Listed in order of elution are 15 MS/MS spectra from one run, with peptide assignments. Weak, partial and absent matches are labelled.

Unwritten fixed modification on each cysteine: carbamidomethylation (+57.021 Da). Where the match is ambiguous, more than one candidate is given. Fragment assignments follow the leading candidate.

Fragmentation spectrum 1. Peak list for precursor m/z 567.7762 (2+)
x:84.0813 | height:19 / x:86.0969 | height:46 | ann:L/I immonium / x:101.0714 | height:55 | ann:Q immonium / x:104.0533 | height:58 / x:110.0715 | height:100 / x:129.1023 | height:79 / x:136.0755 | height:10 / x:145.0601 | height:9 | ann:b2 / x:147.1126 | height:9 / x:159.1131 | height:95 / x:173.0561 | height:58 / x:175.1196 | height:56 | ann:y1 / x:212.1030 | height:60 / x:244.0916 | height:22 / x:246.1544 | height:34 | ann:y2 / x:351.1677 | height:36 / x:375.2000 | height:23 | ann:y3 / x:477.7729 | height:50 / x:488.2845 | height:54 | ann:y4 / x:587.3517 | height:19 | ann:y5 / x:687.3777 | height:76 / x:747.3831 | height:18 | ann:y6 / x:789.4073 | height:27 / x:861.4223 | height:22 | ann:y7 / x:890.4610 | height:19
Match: SGQNCVIEAR isolated at M+1
Assignment confidence: firm
Elemental formula: C44H76N16O17S
Protein: ABC transporter, ATP-binding protein (PP_0141, Q88RI8)
Precursor neutral mass: 1133.538 Da (M+1 peak)
Order not shown by the fragments: S1-G2

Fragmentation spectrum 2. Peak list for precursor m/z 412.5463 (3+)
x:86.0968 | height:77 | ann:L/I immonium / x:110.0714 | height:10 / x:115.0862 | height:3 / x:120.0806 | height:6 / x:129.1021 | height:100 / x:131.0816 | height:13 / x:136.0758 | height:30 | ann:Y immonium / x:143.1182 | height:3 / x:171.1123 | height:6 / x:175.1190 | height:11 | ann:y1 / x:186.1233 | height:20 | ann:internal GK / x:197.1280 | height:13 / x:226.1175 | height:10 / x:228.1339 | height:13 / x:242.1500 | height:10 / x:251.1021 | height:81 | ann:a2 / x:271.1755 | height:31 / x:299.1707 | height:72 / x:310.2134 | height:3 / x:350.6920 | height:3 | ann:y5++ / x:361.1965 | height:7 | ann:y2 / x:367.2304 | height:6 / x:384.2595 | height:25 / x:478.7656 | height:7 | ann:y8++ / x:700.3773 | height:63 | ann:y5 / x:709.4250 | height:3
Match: DYAGKPLEWR isolated at M+1
Assignment confidence: fair
Precursor neutral mass: 1234.617 Da (M+1 peak)

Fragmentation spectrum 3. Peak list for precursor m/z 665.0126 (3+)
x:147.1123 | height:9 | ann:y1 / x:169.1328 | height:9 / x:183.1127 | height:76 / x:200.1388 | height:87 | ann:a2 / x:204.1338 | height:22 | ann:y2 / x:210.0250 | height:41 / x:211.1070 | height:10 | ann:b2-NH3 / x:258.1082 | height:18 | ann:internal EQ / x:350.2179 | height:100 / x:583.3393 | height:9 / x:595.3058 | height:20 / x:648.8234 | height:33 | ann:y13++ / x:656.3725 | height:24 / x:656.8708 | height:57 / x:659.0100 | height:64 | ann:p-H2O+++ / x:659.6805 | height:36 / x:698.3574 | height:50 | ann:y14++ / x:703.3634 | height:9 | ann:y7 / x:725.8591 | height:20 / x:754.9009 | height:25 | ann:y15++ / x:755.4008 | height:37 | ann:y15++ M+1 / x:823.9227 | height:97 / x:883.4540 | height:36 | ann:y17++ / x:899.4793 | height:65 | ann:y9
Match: QVEQLVN[Ammonia-loss]GDKPVDAEALGK
Assignment confidence: tentative
Precursor neutral mass: 1992.016 Da

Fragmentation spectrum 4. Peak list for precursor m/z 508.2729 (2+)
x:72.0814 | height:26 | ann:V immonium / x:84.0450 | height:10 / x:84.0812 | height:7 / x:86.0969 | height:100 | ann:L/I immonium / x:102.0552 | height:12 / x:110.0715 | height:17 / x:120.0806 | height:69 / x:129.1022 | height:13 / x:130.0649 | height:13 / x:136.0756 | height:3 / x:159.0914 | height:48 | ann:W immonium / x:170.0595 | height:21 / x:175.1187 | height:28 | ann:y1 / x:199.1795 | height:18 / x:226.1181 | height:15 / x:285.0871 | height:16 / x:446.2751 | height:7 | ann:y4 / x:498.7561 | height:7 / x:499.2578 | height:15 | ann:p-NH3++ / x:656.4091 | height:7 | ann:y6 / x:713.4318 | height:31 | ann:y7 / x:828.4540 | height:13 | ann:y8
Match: WDGPLATVR isolated at M+1
Assignment confidence: firm
Elemental formula: C46H71N13O13
Protein: Glyceraldehyde-3-phosphate dehydrogenase (PP_3443, Q88HB7)
Precursor neutral mass: 1014.531 Da (M+1 peak)
Order not shown by the fragments: P4-L5, A6-V8

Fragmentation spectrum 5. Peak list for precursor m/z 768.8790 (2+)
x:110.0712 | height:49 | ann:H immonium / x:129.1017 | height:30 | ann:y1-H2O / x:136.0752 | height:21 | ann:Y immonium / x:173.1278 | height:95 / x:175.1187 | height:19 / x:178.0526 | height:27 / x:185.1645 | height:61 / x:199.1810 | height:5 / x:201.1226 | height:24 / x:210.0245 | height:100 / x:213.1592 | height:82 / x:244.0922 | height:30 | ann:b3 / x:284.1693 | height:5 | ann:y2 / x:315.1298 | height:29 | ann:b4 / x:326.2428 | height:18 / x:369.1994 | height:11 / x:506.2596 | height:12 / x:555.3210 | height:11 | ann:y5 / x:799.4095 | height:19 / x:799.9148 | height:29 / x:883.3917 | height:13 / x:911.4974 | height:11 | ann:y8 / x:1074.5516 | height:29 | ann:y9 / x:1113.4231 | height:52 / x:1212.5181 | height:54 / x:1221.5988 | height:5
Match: GGEAFYDQISALHK isolated at M+1
Assignment confidence: good
Elemental formula: C69H102N18O22
Protein: Replication-associated recombination protein A (rarA, Q88FT0)
Precursor neutral mass: 1535.743 Da (M+1 peak)
Order not shown by the fragments: G1-E3, D7-I9, S10-L12, H13-K14

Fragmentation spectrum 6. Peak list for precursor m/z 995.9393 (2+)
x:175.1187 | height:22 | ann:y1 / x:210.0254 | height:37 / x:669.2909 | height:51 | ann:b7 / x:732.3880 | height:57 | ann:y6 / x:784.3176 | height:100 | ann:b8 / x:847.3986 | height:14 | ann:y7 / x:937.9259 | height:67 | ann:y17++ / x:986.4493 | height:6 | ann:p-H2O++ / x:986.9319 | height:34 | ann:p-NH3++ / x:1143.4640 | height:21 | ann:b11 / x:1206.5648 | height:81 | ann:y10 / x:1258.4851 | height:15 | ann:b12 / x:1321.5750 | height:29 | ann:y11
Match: DRAGGPDDFPDDVEELSR isolated at M+1
Assignment confidence: good
Elemental formula: C82H124N24O34
Protein: Luciferase-like monooxygenase (PP_0088, Q88RP1)
Precursor neutral mass: 1989.864 Da (M+1 peak)
Order not shown by the fragments: R2-D7, F9-D11, V13-S17

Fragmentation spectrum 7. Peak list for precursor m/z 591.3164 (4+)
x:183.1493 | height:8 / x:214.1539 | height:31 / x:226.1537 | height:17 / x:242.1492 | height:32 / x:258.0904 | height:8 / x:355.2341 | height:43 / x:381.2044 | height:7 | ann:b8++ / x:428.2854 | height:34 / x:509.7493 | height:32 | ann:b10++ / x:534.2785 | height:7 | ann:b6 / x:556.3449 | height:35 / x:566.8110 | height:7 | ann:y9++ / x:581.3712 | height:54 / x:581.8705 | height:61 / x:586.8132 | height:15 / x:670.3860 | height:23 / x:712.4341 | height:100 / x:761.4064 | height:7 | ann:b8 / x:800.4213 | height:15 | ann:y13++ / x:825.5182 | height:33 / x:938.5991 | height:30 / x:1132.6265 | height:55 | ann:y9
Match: KGGPGHVQPCPIPKLEELFEK isolated at M+2
Assignment confidence: tentative
Precursor neutral mass: 2361.236 Da (M+2 peak)

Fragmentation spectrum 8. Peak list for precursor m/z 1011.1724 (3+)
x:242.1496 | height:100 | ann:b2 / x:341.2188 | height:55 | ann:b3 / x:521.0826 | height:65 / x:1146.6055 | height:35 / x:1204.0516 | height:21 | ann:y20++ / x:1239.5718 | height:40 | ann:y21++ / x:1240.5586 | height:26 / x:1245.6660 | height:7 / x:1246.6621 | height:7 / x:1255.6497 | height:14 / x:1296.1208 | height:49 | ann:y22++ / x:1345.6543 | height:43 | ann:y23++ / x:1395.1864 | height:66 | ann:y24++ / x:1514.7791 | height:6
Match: IQVVLASDLYEERLEGDEPEPMRVDK isolated at M+1
Assignment confidence: tentative
Precursor neutral mass: 3030.495 Da (M+1 peak)

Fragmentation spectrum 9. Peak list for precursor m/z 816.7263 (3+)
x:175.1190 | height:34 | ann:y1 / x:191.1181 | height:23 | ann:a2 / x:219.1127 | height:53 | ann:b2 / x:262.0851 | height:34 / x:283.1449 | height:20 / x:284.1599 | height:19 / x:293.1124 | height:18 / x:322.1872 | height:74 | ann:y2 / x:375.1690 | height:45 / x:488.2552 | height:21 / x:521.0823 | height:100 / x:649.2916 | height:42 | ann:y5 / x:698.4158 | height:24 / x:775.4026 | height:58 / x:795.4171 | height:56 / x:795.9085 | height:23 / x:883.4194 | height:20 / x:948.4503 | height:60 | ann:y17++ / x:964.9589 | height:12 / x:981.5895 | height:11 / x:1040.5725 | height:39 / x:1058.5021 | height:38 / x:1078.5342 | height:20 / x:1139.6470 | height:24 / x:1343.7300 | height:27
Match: AFIGYMQSTGSSALRIDPDDFR isolated at M+1
Assignment confidence: good
Elemental formula: C107H163N29O35S
Protein: Zeta toxin domain-containing protein (PP_2343, Q88KE7)
Precursor neutral mass: 2447.157 Da (M+1 peak)
Order not shown by the fragments: A1-F2, I3-Y5, M6-D17, P18-D20

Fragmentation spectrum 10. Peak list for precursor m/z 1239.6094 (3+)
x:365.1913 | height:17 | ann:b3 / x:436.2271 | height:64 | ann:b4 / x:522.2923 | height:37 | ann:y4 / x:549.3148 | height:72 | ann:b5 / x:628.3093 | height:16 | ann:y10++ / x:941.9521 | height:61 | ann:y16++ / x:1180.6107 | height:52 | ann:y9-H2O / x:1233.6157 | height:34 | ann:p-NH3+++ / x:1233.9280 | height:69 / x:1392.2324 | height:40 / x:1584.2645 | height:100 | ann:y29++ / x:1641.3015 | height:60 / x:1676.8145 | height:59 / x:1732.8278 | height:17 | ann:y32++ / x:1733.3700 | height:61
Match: HNLALGGSVENAIVVDEDGVLNEDGLRYEDEFVK isolated at M+1
Assignment confidence: tentative
Precursor neutral mass: 3715.806 Da (M+1 peak)

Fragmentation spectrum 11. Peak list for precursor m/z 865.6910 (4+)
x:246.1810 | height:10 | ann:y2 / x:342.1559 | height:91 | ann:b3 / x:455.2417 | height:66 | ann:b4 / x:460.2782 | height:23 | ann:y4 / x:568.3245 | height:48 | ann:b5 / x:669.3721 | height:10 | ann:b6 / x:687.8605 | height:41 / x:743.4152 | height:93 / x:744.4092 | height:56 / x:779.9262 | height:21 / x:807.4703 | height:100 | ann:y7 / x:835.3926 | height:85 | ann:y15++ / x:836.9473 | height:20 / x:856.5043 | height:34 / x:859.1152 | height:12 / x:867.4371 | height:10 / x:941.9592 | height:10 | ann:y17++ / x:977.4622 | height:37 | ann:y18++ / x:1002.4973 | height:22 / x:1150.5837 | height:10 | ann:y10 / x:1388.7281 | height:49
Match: GFHLLTSKPVM[Oxidation]YIANVAEDGFDNNPHLDVVK isolated at M+3
Assignment confidence: good
Elemental formula: C156H238N40O47S
Protein: Ribosome-binding ATPase YchF (ychF, Q88PX9)
Precursor neutral mass: 3458.735 Da (M+3 peak)
Order not shown by the fragments: G1-H3, S7-I13, N15-V16, A17-F21, D22-N24, P25-L27, D28-V29, V30-K31

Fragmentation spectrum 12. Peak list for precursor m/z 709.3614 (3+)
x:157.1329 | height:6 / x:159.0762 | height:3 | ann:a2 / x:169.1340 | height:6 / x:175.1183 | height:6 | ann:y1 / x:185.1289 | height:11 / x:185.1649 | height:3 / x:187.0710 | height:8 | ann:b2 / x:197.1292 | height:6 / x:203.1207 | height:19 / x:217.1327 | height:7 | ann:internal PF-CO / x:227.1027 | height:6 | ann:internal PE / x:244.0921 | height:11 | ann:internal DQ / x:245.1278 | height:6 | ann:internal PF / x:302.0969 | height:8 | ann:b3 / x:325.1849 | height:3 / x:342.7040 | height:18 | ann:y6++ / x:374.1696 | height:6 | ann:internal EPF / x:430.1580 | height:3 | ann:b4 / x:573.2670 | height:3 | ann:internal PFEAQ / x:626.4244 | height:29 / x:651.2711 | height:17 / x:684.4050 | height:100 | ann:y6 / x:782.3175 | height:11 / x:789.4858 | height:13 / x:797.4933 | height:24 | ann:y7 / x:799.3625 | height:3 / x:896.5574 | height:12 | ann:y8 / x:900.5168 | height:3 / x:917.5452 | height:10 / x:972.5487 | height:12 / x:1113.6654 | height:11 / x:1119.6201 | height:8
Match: DADQPEPFEAQVLPELLGR isolated at M+2
Assignment confidence: good
Elemental formula: C94H146N24O32
Protein: Phosphoenolpyruvate carboxylase (ppc, Q88MR4)
Precursor neutral mass: 2125.062 Da (M+2 peak)
Order not shown by the fragments: D1-A2, P5-Q11, P14-G18

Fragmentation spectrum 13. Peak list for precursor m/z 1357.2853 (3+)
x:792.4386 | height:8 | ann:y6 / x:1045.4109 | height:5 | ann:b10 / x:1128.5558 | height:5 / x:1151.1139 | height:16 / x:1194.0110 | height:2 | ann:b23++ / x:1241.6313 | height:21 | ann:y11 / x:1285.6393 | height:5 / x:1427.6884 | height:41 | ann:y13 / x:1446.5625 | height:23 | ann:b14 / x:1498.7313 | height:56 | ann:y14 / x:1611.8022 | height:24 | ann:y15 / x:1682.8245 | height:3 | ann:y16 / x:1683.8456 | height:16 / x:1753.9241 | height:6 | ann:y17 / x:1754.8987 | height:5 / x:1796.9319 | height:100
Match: GGHDLTGYEDGTENPTDEEAVQAAIAADGSSFAAFQLWK isolated at M+1
Assignment confidence: tentative
Precursor neutral mass: 4068.834 Da (M+1 peak)

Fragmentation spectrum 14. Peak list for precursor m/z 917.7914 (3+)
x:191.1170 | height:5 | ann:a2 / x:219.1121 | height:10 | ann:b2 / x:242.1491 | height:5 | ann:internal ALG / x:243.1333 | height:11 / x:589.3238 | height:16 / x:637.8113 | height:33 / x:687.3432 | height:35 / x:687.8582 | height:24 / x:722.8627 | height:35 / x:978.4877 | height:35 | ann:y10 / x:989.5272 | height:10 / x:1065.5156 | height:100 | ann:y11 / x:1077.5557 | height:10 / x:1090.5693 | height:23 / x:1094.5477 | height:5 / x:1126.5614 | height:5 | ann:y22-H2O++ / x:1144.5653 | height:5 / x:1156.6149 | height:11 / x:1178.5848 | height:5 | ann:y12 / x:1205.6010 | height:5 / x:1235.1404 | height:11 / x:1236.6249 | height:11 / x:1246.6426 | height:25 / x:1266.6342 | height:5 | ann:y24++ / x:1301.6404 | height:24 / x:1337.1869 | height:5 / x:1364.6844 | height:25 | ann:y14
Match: AFDFEIKDHVALGEISGGLDFEAAAK isolated at M+1
Assignment confidence: tentative
Precursor neutral mass: 2750.352 Da (M+1 peak)

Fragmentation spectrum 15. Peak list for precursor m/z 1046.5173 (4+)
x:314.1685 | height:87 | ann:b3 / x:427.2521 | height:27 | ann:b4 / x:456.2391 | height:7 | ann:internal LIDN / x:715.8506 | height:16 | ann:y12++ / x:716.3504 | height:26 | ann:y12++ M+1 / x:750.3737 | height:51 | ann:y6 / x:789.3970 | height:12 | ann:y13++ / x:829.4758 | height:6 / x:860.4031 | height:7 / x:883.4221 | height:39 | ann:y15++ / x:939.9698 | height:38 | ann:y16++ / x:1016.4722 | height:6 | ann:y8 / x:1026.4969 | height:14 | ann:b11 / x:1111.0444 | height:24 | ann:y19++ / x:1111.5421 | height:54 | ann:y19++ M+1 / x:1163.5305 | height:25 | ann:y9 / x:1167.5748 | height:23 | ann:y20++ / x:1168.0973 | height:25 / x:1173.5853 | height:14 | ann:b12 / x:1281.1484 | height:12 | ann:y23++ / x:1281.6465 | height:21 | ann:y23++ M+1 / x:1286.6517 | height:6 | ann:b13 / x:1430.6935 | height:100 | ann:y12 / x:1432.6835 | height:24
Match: ALELPSGSAAEFISDMGGLIDNLLSTFPAVFEHPSYQQK isolated at M+3
Assignment confidence: tentative
Alternative assignments: ALELPSGSAAEFIADM[Oxidation]GGLIDNLLSTFPAVFEHPSYQQK isolated at M+3 [speculative]; ALELPSGSAAEFISDMGGLIDN[Deamidated]LLSTFPAVFEHPSYQQK isolated at M+2 [speculative]
Precursor neutral mass: 4182.040 Da (M+3 peak)

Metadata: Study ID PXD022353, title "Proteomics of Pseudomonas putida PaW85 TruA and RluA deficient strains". Sample from Pseudomonas putida KT2440. Conditions of this sample: strain: PaW85 (KT2440 isogenic); material: whole cells; genotype: wild type; medium: M9 glucose + casamino acids; time: mid-log phase. The sample was digested using trypsin. MS/MS acquired on LTQ Orbitrap XL.